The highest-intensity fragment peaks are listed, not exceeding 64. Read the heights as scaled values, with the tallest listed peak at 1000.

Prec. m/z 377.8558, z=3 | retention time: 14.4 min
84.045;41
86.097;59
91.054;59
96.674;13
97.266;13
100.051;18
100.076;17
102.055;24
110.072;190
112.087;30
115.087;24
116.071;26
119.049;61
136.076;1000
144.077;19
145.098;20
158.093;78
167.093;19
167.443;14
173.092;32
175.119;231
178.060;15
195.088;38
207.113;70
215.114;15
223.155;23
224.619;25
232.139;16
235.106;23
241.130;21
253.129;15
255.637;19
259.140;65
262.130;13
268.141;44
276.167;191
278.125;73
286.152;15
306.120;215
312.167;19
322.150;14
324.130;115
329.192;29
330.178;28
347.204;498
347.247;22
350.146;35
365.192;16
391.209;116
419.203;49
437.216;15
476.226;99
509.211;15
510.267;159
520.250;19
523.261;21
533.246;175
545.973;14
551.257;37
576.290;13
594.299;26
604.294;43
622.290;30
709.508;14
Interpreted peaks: 84.05 = E-18 immonium; 86.10 = L/I immonium; 102.06 = a1; 110.07 = H immonium; 112.09 = R-17 immonium; 136.08 = Y immonium; 145.10 = int AT-28; 158.09 = y1-17; 167.09 = int GH-28; 173.09 = int AT; 175.12 = y1; 195.09 = int GH; 207.11 = int AY-28; 235.11 = int AY; 255.64 = y4(2+); 259.14 = y2-17; 276.17 = y2; 306.12 = b3-18; 324.13 = b3; 329.19 = y3-18; 330.18 = y3-17; 347.20 = y3; 365.19 = int GHIG; 419.20 = b4-18; 437.22 = b4; 476.23 = b5-18; 510.27 = y4; 523.26 = a6; 533.25 = b6-18; 551.26 = b6; 594.30 = a7; 622.29 = b7
Sequence: EGHIGGAYATR
ID confidence: confident, 99%
Runners-up: none close
Calculated monoisotopic mass: 1130.5469 Da | Mass error: -1.1 ppm | Explained intensity: 81% | Bond coverage: 7 of 10 | Protein match: Matrix extracellular phosphoglycoprotein (Mepe, Q9ES02) | Location: 231-241 | Residues whose order the peaks leave open: E1-H3

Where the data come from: The specimen is from Rattus rattus. Bone decalcified in 10% formic acid; the insoluble pellet was extracted with guanidine hydrochloride, buffer-exchanged, reduced, alkylated, trypsin-digested and C18-desalted; nanoLC-MS/MS on a Q Exactive Plus with a top-10 DDA method. Digestion was done with trypsin.